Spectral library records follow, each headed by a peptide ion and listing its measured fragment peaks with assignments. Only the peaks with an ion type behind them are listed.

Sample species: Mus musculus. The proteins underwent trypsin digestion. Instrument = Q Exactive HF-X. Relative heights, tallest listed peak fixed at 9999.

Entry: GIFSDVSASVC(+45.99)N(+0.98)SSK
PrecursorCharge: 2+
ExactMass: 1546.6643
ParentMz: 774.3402
peaks:
- mz: 120.0812
  rel_int: 9999
  assignment: "immonium F"
- mz: 129.1029
  rel_int: 1276
  assignment: "y1-H2O"
- mz: 143.1181
  rel_int: 3444
  assignment: "a2"
- mz: 147.1131
  rel_int: 1965
  assignment: "y1"
- mz: 171.1133
  rel_int: 1504
  assignment: "b2"
- mz: 321.1776
  rel_int: 1222
  assignment: "y3"
- mz: 350.1353
  rel_int: 1936
  assignment: "int FSD"
- mz: 585.2048
  rel_int: 1775
  assignment: "y5"
- mz: 771.3063
  rel_int: 1815
  assignment: "y7"
- mz: 929.3701
  rel_int: 4399
  assignment: "y9"
- mz: 1028.4386
  rel_int: 1335
  assignment: "y10"
- mz: 1230.5016
  rel_int: 2473
  assignment: "y12"
Match probability: 0.99

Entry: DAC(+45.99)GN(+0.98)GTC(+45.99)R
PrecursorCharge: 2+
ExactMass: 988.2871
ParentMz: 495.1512
peaks:
- mz: 159.0775
  rel_int: 9999
  assignment: "a2"
- mz: 187.0723
  rel_int: 4919
  assignment: "b2"
- mz: 482.1864
  rel_int: 3742
  assignment: "y4"
- mz: 597.2131
  rel_int: 2191
  assignment: "y5"
- mz: 654.2341
  rel_int: 3967
  assignment: "y6"
- mz: 803.2330
  rel_int: 3513
  assignment: "y7"
Match probability: 0.99